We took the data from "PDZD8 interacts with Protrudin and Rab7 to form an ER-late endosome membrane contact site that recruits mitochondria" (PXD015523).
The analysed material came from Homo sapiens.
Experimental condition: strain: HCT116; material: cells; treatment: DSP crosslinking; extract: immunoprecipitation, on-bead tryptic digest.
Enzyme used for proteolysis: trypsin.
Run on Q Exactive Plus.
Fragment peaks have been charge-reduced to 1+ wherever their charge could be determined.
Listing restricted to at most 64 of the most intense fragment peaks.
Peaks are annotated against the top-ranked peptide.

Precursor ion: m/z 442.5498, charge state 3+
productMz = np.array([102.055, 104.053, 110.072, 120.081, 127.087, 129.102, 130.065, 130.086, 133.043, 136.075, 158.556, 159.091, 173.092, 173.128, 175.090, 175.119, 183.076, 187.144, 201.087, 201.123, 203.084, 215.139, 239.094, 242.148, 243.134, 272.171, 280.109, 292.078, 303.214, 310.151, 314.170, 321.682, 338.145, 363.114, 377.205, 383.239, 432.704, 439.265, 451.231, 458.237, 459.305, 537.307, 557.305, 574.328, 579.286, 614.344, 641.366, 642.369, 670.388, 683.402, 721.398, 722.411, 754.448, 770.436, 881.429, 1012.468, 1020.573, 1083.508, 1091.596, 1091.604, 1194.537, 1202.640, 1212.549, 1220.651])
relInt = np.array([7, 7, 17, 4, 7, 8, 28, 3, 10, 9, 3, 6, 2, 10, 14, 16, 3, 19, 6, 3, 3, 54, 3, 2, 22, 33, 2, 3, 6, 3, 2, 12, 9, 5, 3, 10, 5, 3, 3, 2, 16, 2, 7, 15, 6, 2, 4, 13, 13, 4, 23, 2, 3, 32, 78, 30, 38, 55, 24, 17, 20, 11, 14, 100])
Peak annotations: 102.06 = imm(E) | 104.05 = imm(M) | 120.08 = imm(F) | 133.04 = imm(C(cam)) | 173.09 = int EA-CO | 175.09 = int AM-CO | 175.12 = y1 | 183.08 = int EA-H2O | 201.09 = int EA | 203.08 = int AM | 215.14 = a2 | 243.13 = b2 | 292.08 = int MC[Carbamidomethyl] | 303.21 = y2 | 314.17 = b3 | 363.11 = int AMC[Carbamidomethyl] | 432.70 = y7-NH3^2 | 459.31 = y4 | 557.31 = y5-NH3 | 574.33 = y5 | 721.40 = y6 | 881.43 = y7 | 1012.47 = y8 | 1083.51 = y9 | 1194.54 = y10-H2O | 1212.55 = y10
Likeliest peptide: LEAMC[Carbamidomethyl]FDGVKR, very high, 99%
Molecular formula: C56H92N16O17S2
Matched intensity: 48%
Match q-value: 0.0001
Neutral mass: 1324.628 Da